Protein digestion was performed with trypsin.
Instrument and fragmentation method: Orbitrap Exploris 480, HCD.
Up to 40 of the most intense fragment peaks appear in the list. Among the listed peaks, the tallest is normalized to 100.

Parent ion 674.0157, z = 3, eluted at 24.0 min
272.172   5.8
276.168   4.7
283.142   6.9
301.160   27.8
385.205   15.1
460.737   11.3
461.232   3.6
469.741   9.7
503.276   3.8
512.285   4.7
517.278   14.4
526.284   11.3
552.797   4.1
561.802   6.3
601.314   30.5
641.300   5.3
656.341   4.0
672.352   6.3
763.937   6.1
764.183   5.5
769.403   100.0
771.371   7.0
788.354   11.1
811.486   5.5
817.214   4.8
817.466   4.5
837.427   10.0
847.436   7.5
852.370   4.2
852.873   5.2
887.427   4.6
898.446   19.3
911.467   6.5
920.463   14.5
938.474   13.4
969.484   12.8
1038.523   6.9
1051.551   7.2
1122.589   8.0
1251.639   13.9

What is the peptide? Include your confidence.
FTHGPTPVTLAEPAPMTPR
Conf.: almost certain, 99%
Alternative assignments: none in contention

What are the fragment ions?
* 272.172 = y(2)
* 301.160 = y(5)++
* 385.205 = y(7)++
* 460.737 = b(9)-H2O++
* 469.741 = b(9)++
* 517.278 = b(10)-H2O++
* 526.284 = b(10)++
* 552.797 = b(11)-H2O++
* 561.802 = b(11)++
* 601.314 = y(5)
* 641.300 = b(6)
* 672.352 = y(6)
* 769.403 = y(7)
* 837.427 = b(8)
* 898.446 = y(8)
* 920.463 = b(9)-H2O
* 938.474 = b(9)
* 969.484 = y(9)
* 1051.551 = b(10)
* 1122.589 = b(11)
* 1251.639 = b(12)

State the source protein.
Non-ribosomal peptide synthase MxcG (MXAN_3643, Q1D693), residues 210 to 228.

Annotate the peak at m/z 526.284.
The peak at m/z 526.284 belongs to b(10)++, i.e. the first 10 residues (FTHGPTPVTL), charge 2+.

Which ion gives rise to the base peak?
m/z 769.403 = y(7); the last 7 residues (PAPMTPR), charge 1+.

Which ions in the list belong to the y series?
y2, y5, y6, y7, y8 and y9.